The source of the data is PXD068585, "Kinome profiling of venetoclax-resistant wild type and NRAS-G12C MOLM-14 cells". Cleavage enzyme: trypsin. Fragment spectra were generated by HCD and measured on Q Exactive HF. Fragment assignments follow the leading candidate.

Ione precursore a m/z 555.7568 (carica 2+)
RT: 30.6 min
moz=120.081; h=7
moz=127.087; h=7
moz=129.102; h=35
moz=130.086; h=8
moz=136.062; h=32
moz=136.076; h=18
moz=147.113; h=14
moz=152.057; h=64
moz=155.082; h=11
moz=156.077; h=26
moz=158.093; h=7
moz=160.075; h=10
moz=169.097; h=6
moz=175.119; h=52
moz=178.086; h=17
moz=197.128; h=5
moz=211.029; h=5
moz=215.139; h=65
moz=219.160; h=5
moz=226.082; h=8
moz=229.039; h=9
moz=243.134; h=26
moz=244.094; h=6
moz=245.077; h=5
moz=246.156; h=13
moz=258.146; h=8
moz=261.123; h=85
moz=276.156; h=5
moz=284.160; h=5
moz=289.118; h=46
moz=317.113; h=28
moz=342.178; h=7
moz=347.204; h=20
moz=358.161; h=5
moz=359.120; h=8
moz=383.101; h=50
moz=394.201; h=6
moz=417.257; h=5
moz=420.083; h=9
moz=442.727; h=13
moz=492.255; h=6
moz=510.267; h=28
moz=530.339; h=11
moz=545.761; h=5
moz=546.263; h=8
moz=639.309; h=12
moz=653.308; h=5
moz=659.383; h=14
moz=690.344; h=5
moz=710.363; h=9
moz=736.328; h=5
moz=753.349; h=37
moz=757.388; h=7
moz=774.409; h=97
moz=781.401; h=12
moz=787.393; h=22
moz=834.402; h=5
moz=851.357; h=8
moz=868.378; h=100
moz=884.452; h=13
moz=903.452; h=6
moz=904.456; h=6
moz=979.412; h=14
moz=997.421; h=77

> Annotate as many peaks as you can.
y1	175.119
y2	246.156
y3	347.204
y4	510.267
y5	639.309
y6	753.349
y7	868.378
y8	997.421
b2	243.134
b3	358.161
y1-NH3	158.093
y4-H2O	492.255
y6-NH3	736.328
y7-NH3	851.357
y8-H2O	979.412
a2	215.139
internal EDN	359.120
immonium Y	136.076

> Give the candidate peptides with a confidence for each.
1) IEDNEYTAR: almost certain, 99%

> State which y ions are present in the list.
y1, y2, y3, y4, y5, y6, y7 and y8.

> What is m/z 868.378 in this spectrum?
That's y7 at m/z 868.378, in other words the last 7 residues (DNEYTAR), charge 1+.